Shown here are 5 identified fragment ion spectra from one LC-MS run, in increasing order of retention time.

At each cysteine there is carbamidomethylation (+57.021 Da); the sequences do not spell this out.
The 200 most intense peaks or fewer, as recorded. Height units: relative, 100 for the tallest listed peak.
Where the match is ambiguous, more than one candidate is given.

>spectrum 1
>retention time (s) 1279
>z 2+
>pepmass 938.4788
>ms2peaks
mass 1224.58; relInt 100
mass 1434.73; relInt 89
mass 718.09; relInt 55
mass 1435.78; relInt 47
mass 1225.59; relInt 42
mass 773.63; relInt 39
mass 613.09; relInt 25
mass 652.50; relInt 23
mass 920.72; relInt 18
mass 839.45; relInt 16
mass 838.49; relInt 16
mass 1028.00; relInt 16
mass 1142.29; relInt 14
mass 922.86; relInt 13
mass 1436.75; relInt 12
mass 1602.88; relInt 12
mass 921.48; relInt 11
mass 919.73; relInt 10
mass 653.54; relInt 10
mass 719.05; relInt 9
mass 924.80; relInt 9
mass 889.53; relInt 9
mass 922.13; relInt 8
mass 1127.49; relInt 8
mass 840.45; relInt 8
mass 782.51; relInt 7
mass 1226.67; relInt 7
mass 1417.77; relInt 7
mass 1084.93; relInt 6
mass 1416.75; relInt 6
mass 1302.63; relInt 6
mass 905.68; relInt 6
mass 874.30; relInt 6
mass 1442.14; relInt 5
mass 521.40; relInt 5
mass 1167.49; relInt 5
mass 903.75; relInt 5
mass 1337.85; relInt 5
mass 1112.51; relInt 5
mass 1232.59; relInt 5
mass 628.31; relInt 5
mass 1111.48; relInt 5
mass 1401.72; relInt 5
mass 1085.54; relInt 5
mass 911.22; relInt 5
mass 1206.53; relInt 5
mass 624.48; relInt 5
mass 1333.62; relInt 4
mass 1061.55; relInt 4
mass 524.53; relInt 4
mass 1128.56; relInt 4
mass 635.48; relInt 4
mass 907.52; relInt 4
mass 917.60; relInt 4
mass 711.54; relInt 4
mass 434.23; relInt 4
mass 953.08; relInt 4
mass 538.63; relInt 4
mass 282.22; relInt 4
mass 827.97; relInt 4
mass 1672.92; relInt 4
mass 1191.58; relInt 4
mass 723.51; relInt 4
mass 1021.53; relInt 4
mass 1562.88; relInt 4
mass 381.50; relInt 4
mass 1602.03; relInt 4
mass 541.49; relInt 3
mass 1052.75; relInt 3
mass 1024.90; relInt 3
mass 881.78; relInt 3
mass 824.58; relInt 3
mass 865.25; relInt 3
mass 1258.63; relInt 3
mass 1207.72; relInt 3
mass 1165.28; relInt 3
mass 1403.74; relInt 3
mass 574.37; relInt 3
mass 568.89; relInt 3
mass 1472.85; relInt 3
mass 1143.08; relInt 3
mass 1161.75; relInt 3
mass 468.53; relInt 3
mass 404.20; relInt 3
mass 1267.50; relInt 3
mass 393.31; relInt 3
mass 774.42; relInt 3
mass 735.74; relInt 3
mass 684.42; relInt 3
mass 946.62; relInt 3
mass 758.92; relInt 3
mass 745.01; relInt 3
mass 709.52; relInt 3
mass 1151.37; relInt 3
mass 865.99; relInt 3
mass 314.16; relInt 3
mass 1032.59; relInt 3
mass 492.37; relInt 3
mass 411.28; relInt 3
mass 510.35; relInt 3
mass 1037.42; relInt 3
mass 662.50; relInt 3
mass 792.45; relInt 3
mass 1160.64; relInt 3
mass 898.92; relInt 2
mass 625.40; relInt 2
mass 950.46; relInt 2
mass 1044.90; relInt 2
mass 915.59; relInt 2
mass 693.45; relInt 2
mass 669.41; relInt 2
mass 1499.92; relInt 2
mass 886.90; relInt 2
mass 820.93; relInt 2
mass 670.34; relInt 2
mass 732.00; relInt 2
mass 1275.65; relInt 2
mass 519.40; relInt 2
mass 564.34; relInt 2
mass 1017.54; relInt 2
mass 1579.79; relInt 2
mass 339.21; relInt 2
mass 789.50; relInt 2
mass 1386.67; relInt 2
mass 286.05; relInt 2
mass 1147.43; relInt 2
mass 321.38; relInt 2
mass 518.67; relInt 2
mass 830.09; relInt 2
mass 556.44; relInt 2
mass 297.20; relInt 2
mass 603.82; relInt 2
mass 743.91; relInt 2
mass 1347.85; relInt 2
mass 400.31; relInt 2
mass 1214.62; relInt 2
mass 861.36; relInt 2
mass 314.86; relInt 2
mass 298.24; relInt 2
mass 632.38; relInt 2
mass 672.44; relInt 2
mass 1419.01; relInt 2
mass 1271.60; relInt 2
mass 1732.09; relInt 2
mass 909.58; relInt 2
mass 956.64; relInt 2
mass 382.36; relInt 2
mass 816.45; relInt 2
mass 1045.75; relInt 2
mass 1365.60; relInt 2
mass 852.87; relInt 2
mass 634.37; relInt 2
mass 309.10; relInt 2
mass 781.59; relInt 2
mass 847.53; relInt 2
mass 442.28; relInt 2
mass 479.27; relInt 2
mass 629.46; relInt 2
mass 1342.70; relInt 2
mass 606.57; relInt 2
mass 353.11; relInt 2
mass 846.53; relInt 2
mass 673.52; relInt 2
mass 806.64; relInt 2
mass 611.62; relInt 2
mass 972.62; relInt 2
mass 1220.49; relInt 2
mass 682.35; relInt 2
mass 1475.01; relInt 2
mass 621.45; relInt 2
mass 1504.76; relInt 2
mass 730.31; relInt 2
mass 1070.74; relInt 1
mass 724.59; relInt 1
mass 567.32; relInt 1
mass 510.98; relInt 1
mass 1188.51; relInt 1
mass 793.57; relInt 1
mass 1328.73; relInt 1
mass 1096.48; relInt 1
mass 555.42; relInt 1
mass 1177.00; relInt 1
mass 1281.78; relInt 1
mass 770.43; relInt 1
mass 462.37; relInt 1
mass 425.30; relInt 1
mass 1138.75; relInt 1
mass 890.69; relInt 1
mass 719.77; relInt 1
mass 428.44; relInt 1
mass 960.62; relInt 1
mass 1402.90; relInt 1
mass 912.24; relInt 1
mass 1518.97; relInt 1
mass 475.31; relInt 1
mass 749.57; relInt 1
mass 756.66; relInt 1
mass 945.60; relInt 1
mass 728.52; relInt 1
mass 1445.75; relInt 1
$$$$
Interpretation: AELQPLPGETEHVAEAGK (confidence 0.99)
PTMs: none
Matched intensity: 43%
Bonds covered: 10 of 17
Assigned peaks: 404.20 [y4], 574.37 [y6 +VA], 840.45 [y8 +EH], 1127.49 [y11 +GET], 1224.58 [y12 +P], 613.09 [y12 2+], 1434.73 [y14 +PL], 718.09 [y14 2+], 838.49 [y16 2+ +LQ], 314.16 [b3 +AEL], 652.50 [b6 +QPL], 1302.63 [b12], 1401.72 [b13 +V], 1472.85 [b14 +A], 1672.92 [b16 +EA], 1416.75 [y14-H2O], 789.50 [b8-NH3], 907.52 [a9], 653.54 [b6 13C], 1128.56 [y11 13C], 1225.59 [y12 13C], 1402.90 [b13 13C], 1435.78 [y14 13C]

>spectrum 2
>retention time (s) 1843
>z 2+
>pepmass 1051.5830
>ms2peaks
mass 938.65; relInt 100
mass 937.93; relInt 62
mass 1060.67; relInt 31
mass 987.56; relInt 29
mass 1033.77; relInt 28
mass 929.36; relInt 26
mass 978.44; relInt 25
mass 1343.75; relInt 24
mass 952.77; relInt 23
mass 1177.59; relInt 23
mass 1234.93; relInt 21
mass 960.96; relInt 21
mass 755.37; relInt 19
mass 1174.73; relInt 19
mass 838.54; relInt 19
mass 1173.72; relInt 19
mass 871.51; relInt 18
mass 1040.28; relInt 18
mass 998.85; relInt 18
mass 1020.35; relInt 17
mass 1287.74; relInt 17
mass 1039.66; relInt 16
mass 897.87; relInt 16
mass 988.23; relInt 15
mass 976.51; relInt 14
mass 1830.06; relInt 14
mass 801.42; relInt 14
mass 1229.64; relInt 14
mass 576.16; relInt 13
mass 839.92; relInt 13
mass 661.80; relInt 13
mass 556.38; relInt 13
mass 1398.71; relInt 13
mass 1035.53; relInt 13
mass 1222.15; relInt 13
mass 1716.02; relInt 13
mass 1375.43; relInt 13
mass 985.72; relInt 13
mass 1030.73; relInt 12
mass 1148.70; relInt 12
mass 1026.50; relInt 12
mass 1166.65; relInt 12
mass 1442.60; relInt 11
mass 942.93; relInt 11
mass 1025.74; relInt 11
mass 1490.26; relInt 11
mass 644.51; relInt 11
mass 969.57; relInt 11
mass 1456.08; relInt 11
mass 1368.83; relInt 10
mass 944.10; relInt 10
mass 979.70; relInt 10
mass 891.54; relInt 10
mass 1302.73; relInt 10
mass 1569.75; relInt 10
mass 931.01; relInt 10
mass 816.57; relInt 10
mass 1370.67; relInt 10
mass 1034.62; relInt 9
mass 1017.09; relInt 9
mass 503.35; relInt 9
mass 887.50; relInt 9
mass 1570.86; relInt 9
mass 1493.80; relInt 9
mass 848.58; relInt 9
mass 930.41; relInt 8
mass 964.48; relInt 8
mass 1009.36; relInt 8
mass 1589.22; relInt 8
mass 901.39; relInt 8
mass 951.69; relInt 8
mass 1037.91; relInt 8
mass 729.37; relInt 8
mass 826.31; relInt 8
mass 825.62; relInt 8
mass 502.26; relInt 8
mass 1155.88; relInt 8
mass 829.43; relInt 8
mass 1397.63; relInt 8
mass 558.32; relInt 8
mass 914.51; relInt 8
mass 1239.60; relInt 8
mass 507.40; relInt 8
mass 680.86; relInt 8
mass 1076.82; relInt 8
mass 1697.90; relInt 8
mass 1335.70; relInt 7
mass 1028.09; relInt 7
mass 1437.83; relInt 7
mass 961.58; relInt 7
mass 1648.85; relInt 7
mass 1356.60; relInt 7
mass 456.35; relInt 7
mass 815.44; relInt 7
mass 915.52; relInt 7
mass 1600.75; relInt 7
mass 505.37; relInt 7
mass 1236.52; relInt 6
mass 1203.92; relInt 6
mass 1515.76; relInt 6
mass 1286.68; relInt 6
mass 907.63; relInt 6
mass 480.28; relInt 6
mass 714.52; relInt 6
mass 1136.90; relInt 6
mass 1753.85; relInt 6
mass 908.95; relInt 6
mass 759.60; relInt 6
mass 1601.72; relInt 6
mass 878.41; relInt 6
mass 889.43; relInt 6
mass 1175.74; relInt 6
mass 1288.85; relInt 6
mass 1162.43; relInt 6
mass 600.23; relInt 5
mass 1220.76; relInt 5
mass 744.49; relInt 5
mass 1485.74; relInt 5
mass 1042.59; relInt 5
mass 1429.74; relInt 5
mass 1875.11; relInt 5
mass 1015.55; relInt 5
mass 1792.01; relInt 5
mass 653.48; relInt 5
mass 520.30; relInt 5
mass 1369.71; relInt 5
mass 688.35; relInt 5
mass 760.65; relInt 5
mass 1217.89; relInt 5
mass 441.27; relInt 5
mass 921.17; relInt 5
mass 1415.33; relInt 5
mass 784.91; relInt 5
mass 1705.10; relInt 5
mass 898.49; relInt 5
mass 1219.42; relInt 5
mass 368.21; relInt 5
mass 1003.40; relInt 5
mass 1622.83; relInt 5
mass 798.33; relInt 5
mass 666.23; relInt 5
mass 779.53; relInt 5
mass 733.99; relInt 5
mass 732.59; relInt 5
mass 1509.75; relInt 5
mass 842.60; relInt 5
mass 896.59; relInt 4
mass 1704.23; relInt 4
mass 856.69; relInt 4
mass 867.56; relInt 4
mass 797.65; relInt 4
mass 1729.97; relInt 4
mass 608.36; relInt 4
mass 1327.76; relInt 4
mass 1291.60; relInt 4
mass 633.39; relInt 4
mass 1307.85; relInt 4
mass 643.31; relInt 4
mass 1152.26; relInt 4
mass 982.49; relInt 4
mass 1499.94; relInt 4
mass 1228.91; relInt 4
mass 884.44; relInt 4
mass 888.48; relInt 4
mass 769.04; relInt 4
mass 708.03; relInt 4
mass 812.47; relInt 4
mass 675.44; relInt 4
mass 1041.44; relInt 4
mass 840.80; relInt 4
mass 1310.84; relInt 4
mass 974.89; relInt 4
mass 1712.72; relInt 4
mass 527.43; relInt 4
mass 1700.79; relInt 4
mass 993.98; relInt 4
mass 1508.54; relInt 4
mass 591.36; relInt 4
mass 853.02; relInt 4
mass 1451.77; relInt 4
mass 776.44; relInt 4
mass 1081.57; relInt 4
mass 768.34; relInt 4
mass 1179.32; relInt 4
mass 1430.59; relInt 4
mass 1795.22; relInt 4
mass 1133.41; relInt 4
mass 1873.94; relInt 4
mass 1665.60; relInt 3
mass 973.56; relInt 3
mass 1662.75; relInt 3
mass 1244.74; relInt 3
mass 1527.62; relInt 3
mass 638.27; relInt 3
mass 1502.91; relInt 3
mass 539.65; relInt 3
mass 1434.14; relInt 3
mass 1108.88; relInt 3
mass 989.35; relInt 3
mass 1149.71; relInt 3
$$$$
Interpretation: KVPEFQSLIGEDATAQLKK (confidence 0.99)
PTMs: none
Matched intensity: 13%
Bonds covered: 10 of 18
Protein's organism: Rattus norvegicus
Assigned peaks: 688.35 [y6], 759.60 [y7 +A], 1060.67 [y10 +GED], 1173.72 [y11 +I], 1648.85 [y15], 1875.11 [y17 +PE], 937.93 [y17 2+], 987.56 [y18 2+ +V], 729.37 [b6], 816.57 [b7 +S], 1343.75 [b12], 1515.76 [b14 +AT], 1081.57 [b10-H2O], 1569.75 [b15-NH3], 1697.90 [b16-NH3], 1570.86 [b15-NH3 13C]

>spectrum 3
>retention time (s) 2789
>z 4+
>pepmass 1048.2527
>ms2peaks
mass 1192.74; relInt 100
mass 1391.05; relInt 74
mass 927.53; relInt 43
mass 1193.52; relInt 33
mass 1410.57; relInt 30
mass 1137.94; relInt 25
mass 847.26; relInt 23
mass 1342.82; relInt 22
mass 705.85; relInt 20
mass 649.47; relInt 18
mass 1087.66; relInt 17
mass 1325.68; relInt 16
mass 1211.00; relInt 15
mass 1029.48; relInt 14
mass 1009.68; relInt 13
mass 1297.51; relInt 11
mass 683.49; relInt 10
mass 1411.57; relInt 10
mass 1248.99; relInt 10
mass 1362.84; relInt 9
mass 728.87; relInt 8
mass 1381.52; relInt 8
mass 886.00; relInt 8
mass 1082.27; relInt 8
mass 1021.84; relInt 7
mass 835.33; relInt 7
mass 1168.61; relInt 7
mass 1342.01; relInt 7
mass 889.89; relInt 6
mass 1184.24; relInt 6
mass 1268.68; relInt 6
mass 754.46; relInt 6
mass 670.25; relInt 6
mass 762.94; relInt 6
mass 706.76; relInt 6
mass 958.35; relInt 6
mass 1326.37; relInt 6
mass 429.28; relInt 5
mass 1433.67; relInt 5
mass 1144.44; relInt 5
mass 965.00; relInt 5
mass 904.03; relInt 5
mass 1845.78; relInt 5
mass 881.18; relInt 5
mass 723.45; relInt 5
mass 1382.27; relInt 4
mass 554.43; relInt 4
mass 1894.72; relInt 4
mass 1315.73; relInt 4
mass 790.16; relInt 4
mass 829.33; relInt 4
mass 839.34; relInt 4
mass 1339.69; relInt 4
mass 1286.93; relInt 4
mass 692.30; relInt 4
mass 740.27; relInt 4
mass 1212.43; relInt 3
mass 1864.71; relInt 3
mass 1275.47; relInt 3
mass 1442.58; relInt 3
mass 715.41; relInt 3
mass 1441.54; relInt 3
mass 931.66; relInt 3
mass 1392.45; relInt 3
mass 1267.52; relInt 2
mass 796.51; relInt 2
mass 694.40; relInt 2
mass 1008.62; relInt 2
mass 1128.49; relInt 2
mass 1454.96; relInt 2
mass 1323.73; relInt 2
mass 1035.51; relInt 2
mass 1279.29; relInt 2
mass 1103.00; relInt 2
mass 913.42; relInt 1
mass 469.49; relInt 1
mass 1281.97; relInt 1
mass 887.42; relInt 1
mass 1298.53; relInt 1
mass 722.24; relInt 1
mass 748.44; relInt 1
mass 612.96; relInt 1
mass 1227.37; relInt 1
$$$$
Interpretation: SQCLAEIEHDNIPADLPSIAADFVEDKEVCKNYAEAK (confidence 0.90)
PTMs: only the fixed ones
Matched intensity: 55%
Bonds covered: 9 of 36
Protein's organism: Rattus norvegicus
Assigned peaks: 1339.69 [y11], 670.25 [y11 2+], 1008.62 [y17 2+], 1192.74 [y21 2+], 1248.99 [y22 2+ +L], 1342.01 [y24 2+ +AD], 1391.05 [y25 2+ +P], 927.53 [y25 3+], 1211.00 [y32 3+], 1325.68 [y35 3+ +CLA], 1297.51 [b11], 649.47 [b11 2+], 1410.57 [b12 +I], 705.85 [b12 2+], 754.46 [b13 2+ +P], 847.26 [b15 2+ +AD], 904.03 [b16 2+ +L], 1087.66 [b20 2+ or y29 3+], 1298.53 [b11 13C], 1411.57 [b12 13C]

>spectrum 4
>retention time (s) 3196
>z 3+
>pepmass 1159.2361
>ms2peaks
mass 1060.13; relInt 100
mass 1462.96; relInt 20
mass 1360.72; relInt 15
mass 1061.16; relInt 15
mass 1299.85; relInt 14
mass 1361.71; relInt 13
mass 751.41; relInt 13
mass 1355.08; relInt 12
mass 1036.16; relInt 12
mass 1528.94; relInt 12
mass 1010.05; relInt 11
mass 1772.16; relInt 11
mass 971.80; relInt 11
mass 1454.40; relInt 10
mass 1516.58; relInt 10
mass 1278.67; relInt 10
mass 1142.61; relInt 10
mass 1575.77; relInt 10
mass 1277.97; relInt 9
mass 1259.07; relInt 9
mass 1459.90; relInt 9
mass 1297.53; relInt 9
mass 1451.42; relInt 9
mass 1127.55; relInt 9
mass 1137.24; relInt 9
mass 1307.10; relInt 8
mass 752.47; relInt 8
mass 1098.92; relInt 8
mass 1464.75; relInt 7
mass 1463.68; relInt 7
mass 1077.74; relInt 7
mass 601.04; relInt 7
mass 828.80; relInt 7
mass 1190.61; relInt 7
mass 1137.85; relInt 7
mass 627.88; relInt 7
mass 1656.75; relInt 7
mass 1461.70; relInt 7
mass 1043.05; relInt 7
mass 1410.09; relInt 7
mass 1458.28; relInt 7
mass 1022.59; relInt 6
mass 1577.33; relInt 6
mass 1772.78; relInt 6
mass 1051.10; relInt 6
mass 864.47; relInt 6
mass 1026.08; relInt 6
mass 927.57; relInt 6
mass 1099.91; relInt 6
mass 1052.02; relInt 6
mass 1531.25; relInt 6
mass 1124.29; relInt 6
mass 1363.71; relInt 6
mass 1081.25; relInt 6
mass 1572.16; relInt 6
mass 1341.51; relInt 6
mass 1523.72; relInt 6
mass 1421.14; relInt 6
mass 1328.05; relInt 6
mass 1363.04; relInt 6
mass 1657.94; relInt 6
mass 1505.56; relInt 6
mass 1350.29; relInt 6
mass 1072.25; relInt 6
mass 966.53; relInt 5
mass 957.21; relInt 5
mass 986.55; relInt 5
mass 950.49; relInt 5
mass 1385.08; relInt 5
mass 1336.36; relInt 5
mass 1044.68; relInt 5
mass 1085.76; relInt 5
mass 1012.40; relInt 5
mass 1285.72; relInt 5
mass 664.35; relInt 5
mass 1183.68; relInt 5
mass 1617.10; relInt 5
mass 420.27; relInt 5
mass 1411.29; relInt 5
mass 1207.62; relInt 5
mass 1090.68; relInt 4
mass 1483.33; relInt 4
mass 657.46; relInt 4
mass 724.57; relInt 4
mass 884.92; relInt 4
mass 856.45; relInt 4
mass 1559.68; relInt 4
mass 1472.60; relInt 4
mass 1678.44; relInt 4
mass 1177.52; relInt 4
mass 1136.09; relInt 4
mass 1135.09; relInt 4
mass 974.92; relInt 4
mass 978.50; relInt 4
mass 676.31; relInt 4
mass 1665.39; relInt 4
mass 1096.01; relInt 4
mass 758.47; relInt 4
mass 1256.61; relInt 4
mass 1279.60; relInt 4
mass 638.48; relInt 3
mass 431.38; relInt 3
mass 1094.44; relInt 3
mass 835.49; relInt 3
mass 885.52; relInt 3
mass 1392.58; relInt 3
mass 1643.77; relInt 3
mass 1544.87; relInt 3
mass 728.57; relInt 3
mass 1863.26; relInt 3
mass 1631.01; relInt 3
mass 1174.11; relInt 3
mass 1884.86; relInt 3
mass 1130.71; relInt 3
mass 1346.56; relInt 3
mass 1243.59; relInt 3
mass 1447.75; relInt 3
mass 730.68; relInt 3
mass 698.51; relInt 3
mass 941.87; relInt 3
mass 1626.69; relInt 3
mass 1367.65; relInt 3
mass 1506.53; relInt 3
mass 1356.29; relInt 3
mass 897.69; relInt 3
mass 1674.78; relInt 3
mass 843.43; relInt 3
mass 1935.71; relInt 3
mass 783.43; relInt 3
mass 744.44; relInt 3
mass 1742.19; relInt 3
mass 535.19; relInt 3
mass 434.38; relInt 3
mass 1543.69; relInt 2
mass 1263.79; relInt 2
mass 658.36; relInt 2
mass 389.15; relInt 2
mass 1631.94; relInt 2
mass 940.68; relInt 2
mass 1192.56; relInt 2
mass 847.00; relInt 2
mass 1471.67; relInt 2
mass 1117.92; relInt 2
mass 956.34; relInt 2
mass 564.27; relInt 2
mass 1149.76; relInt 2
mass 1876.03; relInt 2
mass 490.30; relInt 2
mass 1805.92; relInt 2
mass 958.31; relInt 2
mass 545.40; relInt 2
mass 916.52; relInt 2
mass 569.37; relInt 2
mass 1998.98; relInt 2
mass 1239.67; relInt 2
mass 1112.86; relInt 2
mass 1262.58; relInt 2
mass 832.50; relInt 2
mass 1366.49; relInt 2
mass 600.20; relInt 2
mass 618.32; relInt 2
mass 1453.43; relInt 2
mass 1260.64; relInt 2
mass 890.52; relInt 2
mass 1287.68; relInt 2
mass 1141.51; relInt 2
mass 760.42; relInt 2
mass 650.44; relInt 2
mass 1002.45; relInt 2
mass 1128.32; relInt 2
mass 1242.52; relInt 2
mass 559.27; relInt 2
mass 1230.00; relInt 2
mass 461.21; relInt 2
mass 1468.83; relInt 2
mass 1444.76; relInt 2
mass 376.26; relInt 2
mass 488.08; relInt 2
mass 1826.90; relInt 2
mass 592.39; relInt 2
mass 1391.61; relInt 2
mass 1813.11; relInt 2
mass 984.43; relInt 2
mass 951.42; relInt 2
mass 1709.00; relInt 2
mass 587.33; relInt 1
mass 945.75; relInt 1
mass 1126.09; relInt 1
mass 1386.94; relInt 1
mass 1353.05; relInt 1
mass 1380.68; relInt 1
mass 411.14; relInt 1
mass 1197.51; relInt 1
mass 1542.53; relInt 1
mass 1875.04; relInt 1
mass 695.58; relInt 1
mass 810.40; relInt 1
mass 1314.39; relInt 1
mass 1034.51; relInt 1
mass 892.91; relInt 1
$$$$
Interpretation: SASLAQVNDMLREQLDQANLANQTLSEDICK (confidence 0.99)
PTMs: only the fixed ones
Matched intensity: 10%
Bonds covered: 10 of 30
Protein's organism: Rattus norvegicus
Assigned peaks: 420.27 [y3 +ICK], 664.35 [y5 +ED], 751.41 [y6 +S], 864.47 [y7 +L], 1207.62 [y10 +NQT], 1278.67 [y11 +A], 1459.90 [y25 2+], 657.46 [b7], 1543.69 [b14], 1772.16 [b16 +LD], 1307.10 [b24 2+], 1528.94 [b28 2+], 752.47 [y6 13C], 1279.60 [y11 13C]

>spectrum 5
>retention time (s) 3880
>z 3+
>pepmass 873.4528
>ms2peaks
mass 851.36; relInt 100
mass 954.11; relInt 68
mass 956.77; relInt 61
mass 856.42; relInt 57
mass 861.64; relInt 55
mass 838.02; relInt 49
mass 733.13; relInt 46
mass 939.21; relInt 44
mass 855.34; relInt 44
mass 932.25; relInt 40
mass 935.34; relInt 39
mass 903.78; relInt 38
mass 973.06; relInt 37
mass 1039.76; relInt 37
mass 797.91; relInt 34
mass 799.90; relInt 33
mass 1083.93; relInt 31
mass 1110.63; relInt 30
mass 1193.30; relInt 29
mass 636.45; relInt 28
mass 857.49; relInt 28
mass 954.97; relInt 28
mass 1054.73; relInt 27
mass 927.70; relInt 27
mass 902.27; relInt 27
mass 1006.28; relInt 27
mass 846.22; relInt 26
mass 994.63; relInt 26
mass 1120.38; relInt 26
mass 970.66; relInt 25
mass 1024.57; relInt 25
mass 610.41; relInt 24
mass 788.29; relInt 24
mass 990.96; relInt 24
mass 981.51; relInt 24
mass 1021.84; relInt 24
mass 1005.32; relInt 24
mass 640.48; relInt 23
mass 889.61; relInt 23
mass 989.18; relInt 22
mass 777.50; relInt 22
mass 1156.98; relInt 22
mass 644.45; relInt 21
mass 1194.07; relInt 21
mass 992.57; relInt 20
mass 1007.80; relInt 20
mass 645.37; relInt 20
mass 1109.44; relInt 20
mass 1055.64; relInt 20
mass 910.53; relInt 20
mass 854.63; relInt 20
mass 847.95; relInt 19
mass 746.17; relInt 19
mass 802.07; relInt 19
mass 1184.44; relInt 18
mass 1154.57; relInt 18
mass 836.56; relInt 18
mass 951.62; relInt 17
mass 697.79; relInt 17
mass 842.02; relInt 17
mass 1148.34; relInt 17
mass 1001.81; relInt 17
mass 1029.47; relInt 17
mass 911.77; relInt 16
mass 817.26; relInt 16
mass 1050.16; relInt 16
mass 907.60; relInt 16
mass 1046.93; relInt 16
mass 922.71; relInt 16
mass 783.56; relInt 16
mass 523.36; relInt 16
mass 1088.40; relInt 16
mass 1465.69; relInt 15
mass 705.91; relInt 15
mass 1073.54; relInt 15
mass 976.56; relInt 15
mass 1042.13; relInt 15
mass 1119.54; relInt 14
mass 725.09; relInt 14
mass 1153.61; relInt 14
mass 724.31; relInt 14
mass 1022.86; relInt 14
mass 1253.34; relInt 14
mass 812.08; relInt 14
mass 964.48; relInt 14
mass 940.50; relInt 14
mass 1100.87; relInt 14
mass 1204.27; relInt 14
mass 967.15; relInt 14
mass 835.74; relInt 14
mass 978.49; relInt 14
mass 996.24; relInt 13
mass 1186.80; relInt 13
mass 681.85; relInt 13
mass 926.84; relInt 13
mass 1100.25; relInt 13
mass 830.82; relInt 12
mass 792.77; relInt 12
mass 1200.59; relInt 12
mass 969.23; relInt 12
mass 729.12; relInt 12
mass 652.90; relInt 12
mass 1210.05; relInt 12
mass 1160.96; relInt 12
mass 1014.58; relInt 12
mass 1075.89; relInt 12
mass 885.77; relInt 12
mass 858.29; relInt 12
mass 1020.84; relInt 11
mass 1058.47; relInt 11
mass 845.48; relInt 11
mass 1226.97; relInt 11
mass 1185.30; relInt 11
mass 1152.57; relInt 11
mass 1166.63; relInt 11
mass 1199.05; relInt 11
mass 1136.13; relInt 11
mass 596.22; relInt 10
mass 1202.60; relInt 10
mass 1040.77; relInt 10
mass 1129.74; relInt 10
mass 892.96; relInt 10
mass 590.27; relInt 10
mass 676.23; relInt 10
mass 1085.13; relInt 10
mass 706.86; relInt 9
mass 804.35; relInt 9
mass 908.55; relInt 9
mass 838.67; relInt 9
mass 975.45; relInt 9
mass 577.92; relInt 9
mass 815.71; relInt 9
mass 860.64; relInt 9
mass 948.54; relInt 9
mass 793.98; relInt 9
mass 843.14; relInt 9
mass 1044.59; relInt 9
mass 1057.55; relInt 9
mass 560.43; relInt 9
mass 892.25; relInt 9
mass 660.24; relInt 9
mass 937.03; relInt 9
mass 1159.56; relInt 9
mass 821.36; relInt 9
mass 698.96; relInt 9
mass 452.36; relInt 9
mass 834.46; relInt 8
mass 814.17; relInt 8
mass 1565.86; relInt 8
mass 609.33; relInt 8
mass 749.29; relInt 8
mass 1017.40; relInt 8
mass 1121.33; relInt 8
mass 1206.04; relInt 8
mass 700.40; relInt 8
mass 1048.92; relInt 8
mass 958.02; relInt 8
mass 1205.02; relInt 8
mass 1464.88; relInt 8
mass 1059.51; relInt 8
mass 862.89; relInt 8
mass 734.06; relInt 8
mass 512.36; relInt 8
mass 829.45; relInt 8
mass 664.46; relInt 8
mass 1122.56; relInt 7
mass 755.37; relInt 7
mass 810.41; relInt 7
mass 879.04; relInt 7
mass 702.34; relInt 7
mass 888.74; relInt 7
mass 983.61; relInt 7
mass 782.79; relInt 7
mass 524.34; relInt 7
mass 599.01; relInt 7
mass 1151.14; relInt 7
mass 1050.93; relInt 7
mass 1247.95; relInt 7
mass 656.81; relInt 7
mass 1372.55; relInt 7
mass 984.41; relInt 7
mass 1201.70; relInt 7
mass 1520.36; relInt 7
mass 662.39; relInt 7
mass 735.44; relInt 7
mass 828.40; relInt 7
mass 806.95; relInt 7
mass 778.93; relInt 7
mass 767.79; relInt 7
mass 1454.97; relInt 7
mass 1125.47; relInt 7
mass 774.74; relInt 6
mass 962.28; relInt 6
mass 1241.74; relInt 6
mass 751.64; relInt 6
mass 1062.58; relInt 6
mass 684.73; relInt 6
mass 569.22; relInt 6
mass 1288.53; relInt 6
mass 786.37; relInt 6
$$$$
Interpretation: GIHCAIDASQTPDVVFASILAAFSK (confidence 0.99)
PTMs: only the fixed ones
Matched intensity: 15%
Bonds covered: 12 of 24
Protein's organism: Rattus norvegicus
Assigned peaks: 452.36 [y4], 523.36 [y5 +A], 636.45 [y6 +L], 836.56 [y8 +SI], 907.60 [y9 +A], 1054.73 [y10 +F], 1153.61 [y11 +V], 684.73 [y13 2+ +DV], 1464.88 [y14 +P], 733.13 [y14 2+], 1565.86 [y15 +T], 1154.57 [b11], 1465.69 [b14 +PDV], 856.42 [b16 2+ +VF], 892.25 [b17 2+ +A], 935.34 [b18 2+ +S], 1083.93 [b21 2+ +ILA], 1193.30 [b23 2+ +AF], 1039.76 [b20-H2O 2+], 1110.63 [b22-H2O 2+], 524.34 [y5 13C], 908.55 [y9 13C], 1055.64 [y10 13C]

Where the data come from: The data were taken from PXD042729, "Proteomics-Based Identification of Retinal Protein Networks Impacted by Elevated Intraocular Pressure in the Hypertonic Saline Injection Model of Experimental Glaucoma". Derived from Rattus norvegicus. Sample details: strain: Brown Norway; material: retina. Protein digestion was performed with trypsin. Run on LTQ Orbitrap Velos. Low-resolution MS/MS; allow 0.5 m/z on fragment masses.